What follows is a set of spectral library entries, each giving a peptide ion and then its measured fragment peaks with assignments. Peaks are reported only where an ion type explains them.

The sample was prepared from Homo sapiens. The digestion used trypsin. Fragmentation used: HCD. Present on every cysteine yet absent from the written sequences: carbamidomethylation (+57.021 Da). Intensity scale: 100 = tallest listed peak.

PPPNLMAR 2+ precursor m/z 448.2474
158.093|1 "y1-17";
167.119|5 "a2";
175.120|6 "y1";
195.114|6 "b2";
212.104|5 "internal PN";
229.131|1 "y2-17";
246.157|3 "y2";
309.157|2 "internal PPN";
325.189|2 "internal PNL";
342.680|4 "y6-17^2";
351.193|23 "y6^2";
377.198|5 "y3";
391.204|2 "y7-17^2";
399.720|100 "y7^2";
490.283|7 "y4";
587.301|2 "y5-17";
604.326|13 "y5";
624.323|2 "internal PPNLMA";
684.354|2 "y6-17";
701.379|76 "y6";
781.407|1 "y7-17";
798.432|29 "y7"
Match probability: 0.99

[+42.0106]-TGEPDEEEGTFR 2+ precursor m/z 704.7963
102.055|49 "imm. E";
116.071|2 "a1";
141.066|8 "internal GT-18";
144.066|9 "b1";
158.093|3 "y1-17";
159.076|15 "internal GT";
175.119|18 "y1";
183.076|57 "b2-18";
185.092|12 "internal PD-28";
187.071|70 "internal GE";
201.086|2 "b2";
213.087|24 "internal PD";
245.075|2 "internal DE";
284.126|2 "internal GEP";
302.133|3 "a3";
322.186|5 "y2";
330.131|3 "b3";
342.128|15 "internal EPD";
423.234|2 "y3";
462.242|2 "y4-18";
471.171|8 "internal EPDE";
480.257|28 "y4";
531.231|2 "y9-18^2";
540.236|21 "y9^2";
592.281|2 "y5-17";
609.297|22 "y5";
720.326|2 "y6-18";
738.340|24 "y6";
849.365|5 "y7-18";
867.382|35 "y7";
964.399|2 "y8-18";
965.379|3 "y8-17";
982.414|33 "y8";
1061.451|2 "y9-18";
1062.444|5 "y9-17";
1079.462|100 "y9"
Match probability: 0.99